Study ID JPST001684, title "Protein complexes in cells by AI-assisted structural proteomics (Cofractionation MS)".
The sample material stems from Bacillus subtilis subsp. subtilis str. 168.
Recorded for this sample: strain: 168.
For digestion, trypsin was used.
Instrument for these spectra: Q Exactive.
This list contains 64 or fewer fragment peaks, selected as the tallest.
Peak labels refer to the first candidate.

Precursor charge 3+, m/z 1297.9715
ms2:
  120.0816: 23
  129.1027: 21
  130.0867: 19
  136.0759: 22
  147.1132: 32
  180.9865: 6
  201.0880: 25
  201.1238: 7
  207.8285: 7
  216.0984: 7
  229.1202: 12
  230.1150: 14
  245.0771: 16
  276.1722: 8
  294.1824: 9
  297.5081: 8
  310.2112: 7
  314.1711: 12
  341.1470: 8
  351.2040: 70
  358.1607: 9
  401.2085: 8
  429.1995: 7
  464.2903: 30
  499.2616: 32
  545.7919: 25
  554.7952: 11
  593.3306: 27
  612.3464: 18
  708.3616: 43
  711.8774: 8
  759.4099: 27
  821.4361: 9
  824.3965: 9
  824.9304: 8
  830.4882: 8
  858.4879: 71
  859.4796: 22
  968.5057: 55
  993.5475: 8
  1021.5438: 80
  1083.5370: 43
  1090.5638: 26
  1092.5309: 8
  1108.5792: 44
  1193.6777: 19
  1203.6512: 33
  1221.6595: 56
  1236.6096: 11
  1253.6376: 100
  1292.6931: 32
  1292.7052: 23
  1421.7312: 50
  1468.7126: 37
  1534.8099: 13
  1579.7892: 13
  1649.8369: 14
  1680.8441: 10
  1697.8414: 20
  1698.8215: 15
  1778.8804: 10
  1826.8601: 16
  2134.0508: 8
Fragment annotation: 120.0816 -> immonium F; 129.1027 -> y1-18; 130.0867 -> y1-17; 136.0759 -> immonium Y; 147.1132 -> y1; 201.0880 -> AE internal; 201.1238 -> SI internal; 216.0984 -> QS internal; 229.1202 -> LD internal; 230.1150 -> TQ internal; 245.0771 -> DE internal; 276.1722 -> y2-18; 294.1824 -> y2; 314.1711 -> IAE internal; 351.2040 -> y3; 358.1607 -> ELD internal; 429.1995 -> AELD internal; 464.2903 -> y4; 499.2616 -> b4; 545.7919 -> b9-18^2; 554.7952 -> b9^2; 593.3306 -> y5; 612.3464 -> b5; 708.3616 -> y6; 759.4099 -> b6; 821.4361 -> y7; 830.4882 -> a7; 858.4879 -> b7; 968.5057 -> y8; 993.5475 -> a8; 1021.5438 -> b8; 1083.5370 -> y9; 1090.5638 -> b9-18; 1108.5792 -> b9; 1203.6512 -> b10-18; 1221.6595 -> b10; 1236.6096 -> y11-17; 1253.6376 -> y11; 1292.7052 -> b11; 1421.7312 -> b12; 1468.7126 -> y13; 1534.8099 -> b13; 1579.7892 -> y14-17; 1649.8369 -> b14; 1680.8441 -> y15-17; 1697.8414 -> y15; 1778.8804 -> b15; 1826.8601 -> y16
ID: RNLDIFVYSIAELDEMGVETQSQGLDFLDELGFK (firm, 99%)
Mods: none
Formula: C174H267N41O58S
Backbone bonds with an ion: 25 of 33